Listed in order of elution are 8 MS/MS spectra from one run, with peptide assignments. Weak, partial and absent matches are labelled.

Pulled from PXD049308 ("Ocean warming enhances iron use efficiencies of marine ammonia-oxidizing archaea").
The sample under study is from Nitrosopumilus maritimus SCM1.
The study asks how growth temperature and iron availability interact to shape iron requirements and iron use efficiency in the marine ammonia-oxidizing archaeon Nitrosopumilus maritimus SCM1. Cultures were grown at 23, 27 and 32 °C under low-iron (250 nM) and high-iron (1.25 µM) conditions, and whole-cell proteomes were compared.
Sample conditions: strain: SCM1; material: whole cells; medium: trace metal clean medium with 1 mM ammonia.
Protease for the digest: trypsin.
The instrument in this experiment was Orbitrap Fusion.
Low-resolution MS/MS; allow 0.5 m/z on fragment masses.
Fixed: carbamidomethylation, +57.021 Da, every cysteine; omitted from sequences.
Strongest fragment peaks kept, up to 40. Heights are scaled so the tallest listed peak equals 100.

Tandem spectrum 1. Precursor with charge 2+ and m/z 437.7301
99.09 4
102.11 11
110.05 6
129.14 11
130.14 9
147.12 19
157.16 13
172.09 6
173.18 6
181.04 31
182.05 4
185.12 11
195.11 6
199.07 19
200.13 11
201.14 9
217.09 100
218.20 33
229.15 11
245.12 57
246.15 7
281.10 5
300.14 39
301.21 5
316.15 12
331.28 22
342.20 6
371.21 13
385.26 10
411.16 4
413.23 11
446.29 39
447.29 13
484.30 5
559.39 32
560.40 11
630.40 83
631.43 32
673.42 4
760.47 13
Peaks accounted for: 147.12 y(1) +K, 218.20 y(2) +A, 331.28 y(3) +L, 446.29 y(4) +D, 559.39 y(5) +I, 630.40 y(6) +A, 245.12 b(2) +DE, 316.15 b(3) +A, 129.14 y(1)-H2O, 371.21 y(7)-H2O^2, 411.16 b(4)-H2O, 217.09 a(2), 447.29 y(4) 13C, 560.40 y(5) 13C, 631.43 y(6) 13C
Plausible peptides: {"DEAIDLAK": 0.99}
Bond coverage: 6 of 7; Stretches of unproven order: D1-E2

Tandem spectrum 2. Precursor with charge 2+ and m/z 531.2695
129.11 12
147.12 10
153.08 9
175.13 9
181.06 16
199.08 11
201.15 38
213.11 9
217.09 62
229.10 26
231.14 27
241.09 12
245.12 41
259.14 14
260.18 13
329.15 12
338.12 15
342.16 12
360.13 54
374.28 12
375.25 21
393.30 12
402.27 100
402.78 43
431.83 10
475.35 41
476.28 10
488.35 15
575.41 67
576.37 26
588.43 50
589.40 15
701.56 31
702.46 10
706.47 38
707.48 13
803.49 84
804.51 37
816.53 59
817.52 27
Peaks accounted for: 175.13 y(1) +R, 375.25 y(3) +LS, 488.35 y(4) +L, 575.41 y(5) +S, 706.47 y(6) +M, 803.49 y(7) +P, 402.27 y(7)^2, 259.14 b(2) +EE, 241.09 b(2)-H2O, 338.12 b(3)-H2O, 231.14 a(2), 245.12 y(2)-NH3 or y(4)^2, 576.37 y(5) 13C, 707.48 y(6) 13C, 804.51 y(7) 13C
Plausible peptides: {"EEPMSLLSR": 0.99}
Bond coverage: 6 of 8; Stretches of unproven order: L7-S8

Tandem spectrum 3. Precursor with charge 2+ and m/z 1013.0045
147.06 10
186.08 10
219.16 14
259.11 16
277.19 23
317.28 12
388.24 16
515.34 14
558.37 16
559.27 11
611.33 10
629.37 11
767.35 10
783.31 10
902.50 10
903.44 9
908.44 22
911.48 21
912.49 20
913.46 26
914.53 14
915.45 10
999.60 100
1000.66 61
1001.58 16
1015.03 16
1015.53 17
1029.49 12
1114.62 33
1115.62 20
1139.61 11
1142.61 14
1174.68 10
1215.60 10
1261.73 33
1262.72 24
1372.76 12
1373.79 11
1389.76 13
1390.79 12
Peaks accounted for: 147.06 y(1) +K, 911.48 y(7), 1114.62 b(10), 259.11 y(2)-NH3, 1115.62 b(10) 13C
Plausible peptides: {"VLPNGDYQNIPIDYFEK": 0.60, "none of these": 0.40}

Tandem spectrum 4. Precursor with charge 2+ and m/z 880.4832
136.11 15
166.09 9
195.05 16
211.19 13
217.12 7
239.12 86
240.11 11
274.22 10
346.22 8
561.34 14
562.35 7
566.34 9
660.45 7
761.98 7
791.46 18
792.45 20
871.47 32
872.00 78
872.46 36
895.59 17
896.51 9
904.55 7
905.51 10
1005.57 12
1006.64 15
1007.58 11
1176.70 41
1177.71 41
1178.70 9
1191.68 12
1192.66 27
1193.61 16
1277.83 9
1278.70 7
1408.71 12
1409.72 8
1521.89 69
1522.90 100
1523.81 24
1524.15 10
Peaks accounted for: 895.59 y(7), 1176.70 y(10) +PAL, 1277.83 y(11) +T, 1521.89 y(13) +PF, 239.12 b(2) +HT, 566.34 b(5)-H2O, 211.19 a(2), 871.47 p-H2O^2, 872.46 p-NH3^2, 136.11 Y immonium, 896.51 y(7) 13C, 1278.70 y(11) 13C
Plausible peptides: {"HTPFTPALPLLYAYR": 0.90}
Bond coverage: 4 of 14; Stretches of unproven order: H1-T2, P3-F4, P6-L8, P9-R15

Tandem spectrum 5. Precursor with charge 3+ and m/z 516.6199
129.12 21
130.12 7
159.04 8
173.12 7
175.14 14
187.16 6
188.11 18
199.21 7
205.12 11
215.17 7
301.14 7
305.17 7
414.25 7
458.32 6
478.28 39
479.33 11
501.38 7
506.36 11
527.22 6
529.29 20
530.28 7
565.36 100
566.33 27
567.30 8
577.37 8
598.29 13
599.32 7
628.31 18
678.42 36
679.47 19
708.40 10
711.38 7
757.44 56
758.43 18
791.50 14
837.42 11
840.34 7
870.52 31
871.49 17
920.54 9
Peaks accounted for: 175.14 y(1) +R, 478.28 y(4) +GVF, 565.36 y(5) +S, 678.42 y(6) +I, 791.50 y(7) +I, 920.54 y(8) +E, 529.29 b(5), 628.31 b(6) +V, 757.44 b(7) +E, 870.52 b(8) +I, 305.17 y(2)-NH3, 479.33 y(4) 13C, 530.28 b(5) 13C, 566.33 y(5) 13C, 679.47 y(6) 13C, 758.43 b(7) 13C, 871.49 b(8) 13C
Plausible peptides: {"KEGDVVEIISGVFR": 0.99}
Bond coverage: 7 of 13; Stretches of unproven order: K1-V5, G11-F13

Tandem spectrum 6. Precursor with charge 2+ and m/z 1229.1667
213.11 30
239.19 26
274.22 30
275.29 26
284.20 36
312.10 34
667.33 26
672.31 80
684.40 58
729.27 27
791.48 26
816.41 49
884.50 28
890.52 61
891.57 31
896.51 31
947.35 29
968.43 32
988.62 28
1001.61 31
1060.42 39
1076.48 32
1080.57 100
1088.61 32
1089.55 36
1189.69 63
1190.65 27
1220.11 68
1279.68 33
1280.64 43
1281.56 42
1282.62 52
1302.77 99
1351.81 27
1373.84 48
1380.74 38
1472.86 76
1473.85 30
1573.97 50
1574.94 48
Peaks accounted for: 672.31 y(6), 1001.61 y(9) +TDL, 1088.61 y(10) +S, 1189.69 y(11) +T, 1302.77 y(12) +I, 1472.86 y(14) +GI, 1573.97 y(15) +T, 284.20 b(3) +LAV, 884.50 b(9), 968.43 b(10)-NH3, 1351.81 b(14)-H2O, 1220.11 p-H2O^2, 1190.65 y(11) 13C, 1473.85 y(14) 13C, 1574.94 y(15) 13C
Plausible peptides: {"LAVSDNGNITGIITSTDLVNQLAK": 0.90}
Bond coverage: 8 of 23; Stretches of unproven order: L1-V3, S4-I9, G11-I12, T16-L18, V19-K24

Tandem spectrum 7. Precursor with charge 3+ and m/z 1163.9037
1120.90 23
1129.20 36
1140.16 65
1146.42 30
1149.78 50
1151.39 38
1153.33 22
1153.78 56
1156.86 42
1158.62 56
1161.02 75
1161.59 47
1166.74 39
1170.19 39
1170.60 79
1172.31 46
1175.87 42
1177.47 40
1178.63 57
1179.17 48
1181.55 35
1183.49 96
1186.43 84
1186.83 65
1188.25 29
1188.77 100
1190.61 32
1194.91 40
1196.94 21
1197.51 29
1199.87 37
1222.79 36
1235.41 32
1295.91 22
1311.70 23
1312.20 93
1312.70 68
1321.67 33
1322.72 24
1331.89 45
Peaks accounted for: 1321.67 y(12), 1311.70 y(24)^2, 1153.33 b(21)-H2O^2, 1322.72 y(12) 13C
Plausible peptides: {"FCDAFNIPIITLVDTPGYMPGSNQEHNGIIR": 0.60, "none of these": 0.40}

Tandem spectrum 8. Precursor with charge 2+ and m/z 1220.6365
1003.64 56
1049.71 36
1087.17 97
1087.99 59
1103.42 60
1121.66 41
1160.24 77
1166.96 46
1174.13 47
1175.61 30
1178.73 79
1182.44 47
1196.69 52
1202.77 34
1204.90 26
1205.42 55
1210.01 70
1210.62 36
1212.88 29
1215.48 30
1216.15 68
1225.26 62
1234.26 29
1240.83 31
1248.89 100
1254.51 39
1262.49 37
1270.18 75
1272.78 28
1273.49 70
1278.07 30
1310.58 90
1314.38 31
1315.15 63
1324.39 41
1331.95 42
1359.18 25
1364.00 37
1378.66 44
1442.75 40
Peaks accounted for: 1442.75 y(13), 1215.48 y(11)-NH3
Plausible peptides: {"LANDLAWTIPIVLDVDEETANK": 0.60, "none of these": 0.40}